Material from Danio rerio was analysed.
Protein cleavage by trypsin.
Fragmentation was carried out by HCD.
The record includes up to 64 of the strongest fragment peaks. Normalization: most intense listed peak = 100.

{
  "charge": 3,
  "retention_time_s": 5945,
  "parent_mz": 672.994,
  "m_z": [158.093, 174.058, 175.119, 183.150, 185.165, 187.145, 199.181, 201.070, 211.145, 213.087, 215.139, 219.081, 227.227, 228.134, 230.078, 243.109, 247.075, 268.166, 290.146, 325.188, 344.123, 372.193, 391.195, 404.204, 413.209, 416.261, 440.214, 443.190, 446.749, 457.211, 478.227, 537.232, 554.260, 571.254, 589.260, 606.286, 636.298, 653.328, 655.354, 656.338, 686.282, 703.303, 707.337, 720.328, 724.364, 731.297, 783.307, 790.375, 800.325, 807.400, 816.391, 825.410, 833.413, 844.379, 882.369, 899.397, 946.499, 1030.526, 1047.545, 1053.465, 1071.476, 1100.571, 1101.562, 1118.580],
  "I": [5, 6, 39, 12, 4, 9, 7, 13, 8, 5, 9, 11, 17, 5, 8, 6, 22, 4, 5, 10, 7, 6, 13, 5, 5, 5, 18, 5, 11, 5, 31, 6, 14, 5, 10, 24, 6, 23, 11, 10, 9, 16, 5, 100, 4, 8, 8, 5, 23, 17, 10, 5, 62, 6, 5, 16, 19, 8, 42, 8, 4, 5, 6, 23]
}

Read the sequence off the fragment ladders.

The 3+ precursor ion, m/z 672.994, has neutral mass 2015.960 Da.

The y-ion series, read from the C-terminus, with a start of 19.018 (water plus a proton):
y1 175.119: +156.101 = R
y2 290.146: +115.027 = D
y3 391.195: +101.049 = T
y4 478.227: +87.032 = S
y5 606.286: +128.059 = Q
y6 720.328: +114.042 = N
y7 833.413: +113.085 = L/I
y8 946.499: +113.086 = L/I
y9 1047.545: +101.046 = T
y10 1118.580: +71.035 = A
Whole peptide (MH+) minus the last y ion: 898.39 = a gap of unknown composition

b series read N-terminus first; origin at a proton (1.007):
b2 247.075: +246.068 = maybe D + M; order not shown
b4 457.211: +210.136 = maybe L/I + P; order not shown
b5 571.254: +114.043 = N
b6 686.282: +115.028 = D
b7 800.325: +114.043 = N
b8 899.397: +99.072 = V
b10 1071.476: +172.079 = maybe A + T; order not shown

Sequence with mass gaps: [gap 246.068][gap 210.136]NDNVATLLNQSTDR. Each L may be isoleucine.

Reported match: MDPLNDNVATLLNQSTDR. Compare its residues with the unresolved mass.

246.068 = MD (calculated 246.067)
210.136 = PL (calculated 210.137)
Peptide mass: 2015.958 Da (calculated).

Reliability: 0.99
Fragment assignments:
y1: 175.12
y2: 290.15
y3: 391.20
y4: 478.23
y5: 606.29
y6: 720.33
y7: 833.41
y8: 946.50
y9: 1047.55
y10: 1118.58
b2: 247.08
b4: 457.21
b5: 571.25
b6: 686.28
b7: 800.33
b8: 899.40
b10: 1071.48
y1-NH3: 158.09
y5-NH3: 589.26
y6-NH3: 703.30
y7-NH3: 816.39
y9-NH3: 1030.53
y10-H2O: 1100.57
y10-NH3: 1101.56
b7-NH3: 783.31
b8-NH3: 882.37
b10-H2O: 1053.47
a2: 219.08
int. PL-CO: 183.15
int. TL-CO: 187.15
int. PL: 211.15
int. DP: 213.09
int. TL: 215.14
int. LN: 228.13
int. ND: 230.08
int. NQ: 243.11
int. PLN: 325.19
int. NDN: 344.12
int. DPLN: 440.21
int. NDNV: 443.19
int. PLNDN: 554.26
int. PLNDNV: 653.33